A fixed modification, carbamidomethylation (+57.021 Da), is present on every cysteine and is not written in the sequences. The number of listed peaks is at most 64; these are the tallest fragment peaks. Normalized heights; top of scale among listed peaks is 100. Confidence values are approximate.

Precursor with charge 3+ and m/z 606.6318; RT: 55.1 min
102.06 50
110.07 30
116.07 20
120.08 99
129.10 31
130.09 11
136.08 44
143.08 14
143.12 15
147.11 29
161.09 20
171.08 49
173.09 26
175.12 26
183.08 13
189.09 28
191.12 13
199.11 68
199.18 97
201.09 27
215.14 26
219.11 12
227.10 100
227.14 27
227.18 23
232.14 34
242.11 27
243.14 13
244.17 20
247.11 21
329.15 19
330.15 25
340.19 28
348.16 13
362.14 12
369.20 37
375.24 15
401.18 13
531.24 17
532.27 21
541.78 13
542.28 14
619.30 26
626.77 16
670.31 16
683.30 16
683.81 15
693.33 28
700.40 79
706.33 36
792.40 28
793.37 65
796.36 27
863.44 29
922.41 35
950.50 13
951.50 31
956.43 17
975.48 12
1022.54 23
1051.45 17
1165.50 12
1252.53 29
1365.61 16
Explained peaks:
| m/z | ion |
|---|---|
| 102.06 | imm(E) |
| 110.07 | imm(H) |
| 136.08 | imm(Y) |
| 175.12 | y1 |
| 199.18 | a2 |
| 227.18 | b2 |
| 232.14 | y2 |
| 340.19 | int(IPE) |
| 369.20 | y3 |
| 531.24 | y14(3+) |
| 532.27 | y4 |
| 619.30 | y5 |
| 626.77 | y11(2+) |
| 670.31 | int(PELSNE) |
| 706.33 | y6 |
| 793.37 | y7 |
| 796.36 | y14(2+) |
| 922.41 | y8 |
| 1051.45 | y9 |
| 1165.50 | y10 |
| 1252.53 | y11 |
| 1365.61 | y12 |
Leading candidate: IIPELSNEESSSYHGR, probability 99%
Molecular formula: C77H120N22O29; Theoretical neutral mass: 1816.8592 Da; Precursor mass error: +7.9 ppm; Bond coverage: 13 of 15; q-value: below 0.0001; Organism: Candida albicans; Neutral mass: 1816.874 Da; Order taken from the database: P3-E4

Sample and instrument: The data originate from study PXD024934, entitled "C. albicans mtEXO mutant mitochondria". This one is from Candida albicans. Sample details: material: isolated mitochondria; extract: FASP trypsin digest. The protein sample was treated with trypsin for digestion. Tandem mass spectra were obtained on LTQ Orbitrap Elite by means of HCD fragmentation.